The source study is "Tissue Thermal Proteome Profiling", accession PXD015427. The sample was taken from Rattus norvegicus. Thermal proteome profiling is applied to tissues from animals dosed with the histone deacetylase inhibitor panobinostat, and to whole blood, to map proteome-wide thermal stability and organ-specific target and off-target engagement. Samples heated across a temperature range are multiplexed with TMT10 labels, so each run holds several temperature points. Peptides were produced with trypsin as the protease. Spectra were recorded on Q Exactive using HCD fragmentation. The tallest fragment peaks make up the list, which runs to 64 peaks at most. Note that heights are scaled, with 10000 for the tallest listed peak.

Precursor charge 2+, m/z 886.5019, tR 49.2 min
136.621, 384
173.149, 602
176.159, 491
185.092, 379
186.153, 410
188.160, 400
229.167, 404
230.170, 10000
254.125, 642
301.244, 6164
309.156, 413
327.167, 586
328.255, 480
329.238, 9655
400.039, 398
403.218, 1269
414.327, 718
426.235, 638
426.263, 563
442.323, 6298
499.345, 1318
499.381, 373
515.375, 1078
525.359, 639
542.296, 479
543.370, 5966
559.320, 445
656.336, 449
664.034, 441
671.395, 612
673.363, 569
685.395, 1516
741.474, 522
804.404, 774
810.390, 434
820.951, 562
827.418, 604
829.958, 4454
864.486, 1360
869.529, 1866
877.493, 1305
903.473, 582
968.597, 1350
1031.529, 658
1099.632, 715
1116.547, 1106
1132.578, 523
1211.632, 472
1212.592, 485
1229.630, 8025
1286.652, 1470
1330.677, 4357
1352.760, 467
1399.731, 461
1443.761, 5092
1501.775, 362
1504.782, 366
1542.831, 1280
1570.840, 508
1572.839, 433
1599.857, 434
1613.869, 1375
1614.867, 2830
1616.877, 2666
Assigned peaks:
y4	403.218
y5 +R	559.320
y6 +N	673.363
y7 +M	804.404
y8 +V	903.473
y9 +Q	1031.529
y10 +T	1132.578
y11 +P	1229.630
y12 +T	1330.677
y13 +L	1443.761
b1 +(+229.16)-V	329.238
b2 +L	442.323
b3 +T	543.370
b5 +PT	741.474
b6 +Q	869.529
b7 +V	968.597
b8 +M	1099.632
b10++ +NR	685.395
b13++ +PSS	820.951
y5-NH3	542.296
y6-NH3	656.336
y11-NH3	1212.592
b3-H2O	525.359
b10-NH3	1352.760
a1	301.244
a2	414.327
a3	515.375
p-H2O++	877.493
int(PS)	185.092
int(PTQ-H2O)	309.156
int(PTQ)	327.167
int(PTQV)	426.235
whole tag	230.170
First choice: (+229.16)-VLTPTQVMNRPSSI
Conf.: 0.99
Other possibilities: -
Modifications: a TMT 6/10/11-plex tag on the N-terminus | Chemical formula: C74[13C]4H135N20[15N]O23S | Explained intensity: 73% | Cleavages seen: 11 of 13 | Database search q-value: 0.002 | Protein match: Phosphatidylethanolamine-binding protein 1 (Pebp1, P31044) | Species: Rattus norvegicus | Precursor neutral mass: 1770.989 Da